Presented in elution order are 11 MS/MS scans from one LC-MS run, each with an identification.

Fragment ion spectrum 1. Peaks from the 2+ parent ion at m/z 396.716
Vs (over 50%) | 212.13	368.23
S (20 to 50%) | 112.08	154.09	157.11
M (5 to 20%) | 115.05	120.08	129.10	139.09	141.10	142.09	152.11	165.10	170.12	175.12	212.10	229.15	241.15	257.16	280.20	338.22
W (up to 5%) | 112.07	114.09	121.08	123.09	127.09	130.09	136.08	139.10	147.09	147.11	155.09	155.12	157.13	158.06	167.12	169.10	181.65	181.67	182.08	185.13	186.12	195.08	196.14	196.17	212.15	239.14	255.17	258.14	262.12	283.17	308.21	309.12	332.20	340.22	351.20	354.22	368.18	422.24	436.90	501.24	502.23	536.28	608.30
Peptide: LAFEQGK
How sure: 85%
Next best: anything else, probability 15%
Elemental formula: C36H57N9O11
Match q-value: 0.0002
Interpreted peaks:
120.08	imm(F)
129.10	y1-H2O
130.09	y1-NH3
147.11	y1
157.13	a2
167.12	b2-H2O
185.13	b2
186.12	y2-H2O
332.20	b3
608.30	y5

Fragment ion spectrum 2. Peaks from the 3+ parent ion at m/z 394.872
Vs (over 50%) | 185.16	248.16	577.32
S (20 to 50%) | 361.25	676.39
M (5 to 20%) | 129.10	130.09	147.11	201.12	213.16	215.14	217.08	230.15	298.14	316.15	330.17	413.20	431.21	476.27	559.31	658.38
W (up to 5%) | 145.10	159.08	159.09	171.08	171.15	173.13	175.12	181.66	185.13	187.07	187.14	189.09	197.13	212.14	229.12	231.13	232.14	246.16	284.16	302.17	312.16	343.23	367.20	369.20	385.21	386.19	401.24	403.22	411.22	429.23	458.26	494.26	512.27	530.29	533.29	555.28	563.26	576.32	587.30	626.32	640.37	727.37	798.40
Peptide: VVDAATAWHGR
How sure: 90%
Elemental formula: C52H79N17O15
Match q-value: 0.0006
Interpreted peaks:
159.09	imm(W)
171.15	a2
175.12	y1
232.14	y2
367.20	b4-H2O
369.20	y3
385.21	b4
555.28	y4
626.32	y5
727.37	y6
798.40	y7
Apparently also in the isolation window: LVTDLTK/2 at m/z 395.24, with y1 147.11, b2 213.16, y2 248.16, y3 361.25, b4 429.23, y4 476.27, y5 577.32, y6 676.39

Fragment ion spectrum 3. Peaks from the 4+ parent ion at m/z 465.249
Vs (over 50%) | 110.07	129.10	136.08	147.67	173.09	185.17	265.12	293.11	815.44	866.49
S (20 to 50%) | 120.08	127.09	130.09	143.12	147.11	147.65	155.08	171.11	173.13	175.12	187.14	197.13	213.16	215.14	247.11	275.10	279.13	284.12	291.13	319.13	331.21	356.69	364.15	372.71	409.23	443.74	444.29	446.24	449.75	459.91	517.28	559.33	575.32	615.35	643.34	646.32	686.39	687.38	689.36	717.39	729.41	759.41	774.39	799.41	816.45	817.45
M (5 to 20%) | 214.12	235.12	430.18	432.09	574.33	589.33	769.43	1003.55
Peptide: IVVNM[+15.9949]GPQHPSTHGVLR
How sure: 90%
Elemental formula: C80H132N26O23S
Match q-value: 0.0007
Interpreted peaks:
110.07	imm(H)
175.12	y1
185.17	a2
213.16	b2
444.29	y4
643.34	y12²⁺
769.43	y7
866.49	y8
1003.55	y9

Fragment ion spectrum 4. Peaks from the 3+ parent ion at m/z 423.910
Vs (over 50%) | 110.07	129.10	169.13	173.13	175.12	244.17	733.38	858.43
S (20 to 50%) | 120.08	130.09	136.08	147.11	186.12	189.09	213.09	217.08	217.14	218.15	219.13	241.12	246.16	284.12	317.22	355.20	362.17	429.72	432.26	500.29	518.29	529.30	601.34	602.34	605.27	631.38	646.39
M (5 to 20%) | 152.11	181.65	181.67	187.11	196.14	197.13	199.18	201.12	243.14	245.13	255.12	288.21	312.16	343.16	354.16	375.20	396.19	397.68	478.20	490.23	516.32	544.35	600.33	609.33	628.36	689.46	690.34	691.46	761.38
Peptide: LLGKPASIDEAR
How sure: 90%
Elemental formula: C55H96N16O18
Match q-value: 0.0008
Interpreted peaks:
175.12	y1
199.18	a2
246.16	y2
375.20	y3
429.72	y8²⁺
490.23	y4
690.34	y6
761.38	y7
858.43	y8

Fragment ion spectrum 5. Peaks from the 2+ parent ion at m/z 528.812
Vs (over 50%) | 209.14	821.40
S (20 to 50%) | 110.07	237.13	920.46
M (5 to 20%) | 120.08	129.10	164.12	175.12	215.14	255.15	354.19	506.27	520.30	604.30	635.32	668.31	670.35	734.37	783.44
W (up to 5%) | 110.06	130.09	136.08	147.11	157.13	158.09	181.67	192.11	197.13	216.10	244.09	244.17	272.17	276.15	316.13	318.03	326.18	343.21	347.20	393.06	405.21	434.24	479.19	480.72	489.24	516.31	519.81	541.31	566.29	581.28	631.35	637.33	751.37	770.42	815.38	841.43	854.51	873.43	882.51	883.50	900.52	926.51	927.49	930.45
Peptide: LGVRDEIVR
How sure: 90%
Elemental formula: C45H81N15O14
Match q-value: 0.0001
Interpreted peaks:
158.09	y1-NH3
175.12	y1
516.31	y4
519.81	prec-H2O²⁺
520.30	prec-NH3²⁺
541.31	b5
631.35	y5
670.35	b6
770.42	y6-NH3
783.44	b7
854.51	a8
882.51	b8
926.51	y8-NH3
Apparently also in the isolation window: HVWEYAPR/2 at m/z 529.26, with b2 237.13, y2 272.17, y3 343.21, y4 506.27, y5 635.32, y6 821.40, y7 920.46

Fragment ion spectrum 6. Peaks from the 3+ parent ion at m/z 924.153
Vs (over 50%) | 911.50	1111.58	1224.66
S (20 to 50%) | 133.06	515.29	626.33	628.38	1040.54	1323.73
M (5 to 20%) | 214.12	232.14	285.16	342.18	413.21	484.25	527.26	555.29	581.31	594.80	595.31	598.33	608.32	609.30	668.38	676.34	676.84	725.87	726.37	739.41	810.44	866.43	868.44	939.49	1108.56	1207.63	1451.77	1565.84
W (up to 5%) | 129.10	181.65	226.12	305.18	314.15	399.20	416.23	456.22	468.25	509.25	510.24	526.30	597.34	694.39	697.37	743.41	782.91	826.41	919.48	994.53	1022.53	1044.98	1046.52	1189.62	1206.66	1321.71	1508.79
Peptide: SRKPEVYADAAYVIVNKPATEYTGK
How sure: 90%
Elemental formula: C125H196N32O39
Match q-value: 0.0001
Interpreted peaks:
129.10	y1-H2O
305.18	y3
468.25	y4
581.31	b5-NH3
594.80	b11²⁺
595.31	y11-H2O²⁺
598.33	b5
676.34	b12²⁺
676.84	b12²⁺ M+1
725.87	b13²⁺
726.37	b13²⁺ M+1
782.91	y14-H2O²⁺
866.43	y8
994.53	y9
1046.52	b9
1108.56	y10
1189.62	y11-H2O
1207.63	y11

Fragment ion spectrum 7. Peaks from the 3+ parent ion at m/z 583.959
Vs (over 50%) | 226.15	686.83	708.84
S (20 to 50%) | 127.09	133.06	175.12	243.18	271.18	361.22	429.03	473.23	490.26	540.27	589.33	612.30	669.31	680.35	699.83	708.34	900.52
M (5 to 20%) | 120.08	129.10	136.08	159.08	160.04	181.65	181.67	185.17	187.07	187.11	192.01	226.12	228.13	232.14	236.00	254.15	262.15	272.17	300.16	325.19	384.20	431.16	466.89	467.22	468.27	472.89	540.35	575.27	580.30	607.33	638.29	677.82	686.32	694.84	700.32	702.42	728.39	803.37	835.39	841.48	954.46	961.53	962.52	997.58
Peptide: GEILNPAM[+15.9949]DLPDVHGR
How sure: 90%
Elemental formula: C74H120N22O25S
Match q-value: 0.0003
Interpreted peaks:
159.08	a2
175.12	y1
187.07	b2
232.14	y2
300.16	b3
468.27	y4
580.30	y11-CH4SO²⁺
612.30	y11²⁺
669.31	y12²⁺
680.35	y6

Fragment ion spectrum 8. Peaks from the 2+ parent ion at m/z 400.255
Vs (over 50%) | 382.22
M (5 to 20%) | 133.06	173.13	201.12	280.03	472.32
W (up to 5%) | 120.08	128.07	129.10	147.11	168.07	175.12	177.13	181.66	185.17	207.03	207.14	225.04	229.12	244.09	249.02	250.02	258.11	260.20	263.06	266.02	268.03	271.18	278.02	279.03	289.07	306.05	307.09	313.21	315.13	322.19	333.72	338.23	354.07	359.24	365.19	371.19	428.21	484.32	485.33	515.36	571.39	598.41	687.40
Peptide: DLVLALR
How sure: 90%
Elemental formula: C36H66N10O10
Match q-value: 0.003
Interpreted peaks:
175.12	y1
201.12	a2
229.12	b2
271.18	y2-NH3
359.24	y3
472.32	y4
571.39	y5

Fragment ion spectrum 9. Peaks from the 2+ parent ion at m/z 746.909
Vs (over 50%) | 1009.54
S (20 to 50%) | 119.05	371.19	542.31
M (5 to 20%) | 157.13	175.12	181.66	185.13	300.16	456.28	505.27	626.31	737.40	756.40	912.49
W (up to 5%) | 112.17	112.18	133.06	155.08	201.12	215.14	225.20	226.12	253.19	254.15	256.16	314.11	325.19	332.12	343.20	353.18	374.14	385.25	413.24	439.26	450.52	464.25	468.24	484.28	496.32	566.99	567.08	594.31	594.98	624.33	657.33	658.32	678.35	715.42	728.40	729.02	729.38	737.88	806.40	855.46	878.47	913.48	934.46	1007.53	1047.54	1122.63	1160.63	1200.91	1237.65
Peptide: ALADIPGVVDPQAAR
How sure: 99%
Elemental formula: C65H109N19O21
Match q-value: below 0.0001
Interpreted peaks:
155.08	internal PG
157.13	a2
175.12	y1
185.13	b2
226.12	internal PQ
254.15	internal PGV
256.16	b3
300.16	internal LAD
343.20	a4
353.18	b4-H2O
371.19	b4
413.24	internal LADI
456.28	a5
468.24	internal PGVVD
484.28	b5
505.27	y10²⁺
542.31	y5
657.33	y6
756.40	y7
855.46	y8
912.49	y9
1009.54	y10
1122.63	y11
1237.65	y12

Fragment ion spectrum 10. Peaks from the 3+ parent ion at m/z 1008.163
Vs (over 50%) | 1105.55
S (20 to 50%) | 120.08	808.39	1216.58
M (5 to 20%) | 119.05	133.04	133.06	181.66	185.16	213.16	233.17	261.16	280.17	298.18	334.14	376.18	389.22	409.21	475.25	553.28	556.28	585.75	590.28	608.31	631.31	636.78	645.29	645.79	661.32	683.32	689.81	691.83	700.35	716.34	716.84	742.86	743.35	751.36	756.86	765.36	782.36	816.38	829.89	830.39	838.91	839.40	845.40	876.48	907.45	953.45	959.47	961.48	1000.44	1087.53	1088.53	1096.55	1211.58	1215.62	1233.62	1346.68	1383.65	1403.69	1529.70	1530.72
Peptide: LVC[+57.0215]GGGRPEGLDNGFFIQPTVFADVDNK
How sure: 99%
Elemental formula: C134H204N36O42S
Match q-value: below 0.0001
Interpreted peaks:
120.08	imm(F)
133.04	imm(C(cam))
185.16	a2
213.16	b2
261.16	y2
280.17	internal PTV-H2O
298.18	internal PTV
334.14	internal FAD
376.18	y3
389.22	internal FIQ
475.25	y4
553.28	y10²⁺
590.28	y5
608.31	y11-H2O²⁺
631.31	internal PTVFAD
661.32	y6
683.32	b7-NH3
691.83	b14²⁺
700.35	b7
756.86	b15-NH3²⁺
765.36	b15²⁺
808.39	y7
829.89	b16-H2O²⁺
830.39	b16-NH3²⁺
838.91	b16²⁺
907.45	y8
959.47	b18²⁺
1087.53	y10-H2O
1088.53	y10-NH3
1096.55	b11
1105.55	y10
1211.58	b12
1215.62	y11-H2O
1216.58	y11-NH3
1233.62	y11
1346.68	y12
1529.70	b15
1530.72	b15 M+1

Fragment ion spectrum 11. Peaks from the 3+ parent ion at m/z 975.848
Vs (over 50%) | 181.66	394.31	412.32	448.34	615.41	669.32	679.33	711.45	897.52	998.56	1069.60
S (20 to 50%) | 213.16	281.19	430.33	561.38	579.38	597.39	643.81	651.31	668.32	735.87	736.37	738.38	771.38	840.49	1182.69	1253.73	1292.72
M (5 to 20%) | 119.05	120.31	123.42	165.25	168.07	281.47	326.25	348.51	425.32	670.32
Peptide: IVLVDSDAATDDAAIAMALATGEPQVVLR
How sure: 90%
Elemental formula: C126H213N33O44S
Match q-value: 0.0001
Interpreted peaks:
213.16	b2
326.25	b3
711.45	y6
840.49	y7
897.52	y8
998.56	y9
1069.60	y10
1182.69	y11
1253.73	y12

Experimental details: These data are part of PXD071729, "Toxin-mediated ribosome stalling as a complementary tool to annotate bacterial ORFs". The sample is from Mycobacterium tuberculosis H37Rv. The enzyme used for digestion was trypsin. The instrument in this experiment was Orbitrap Eclipse.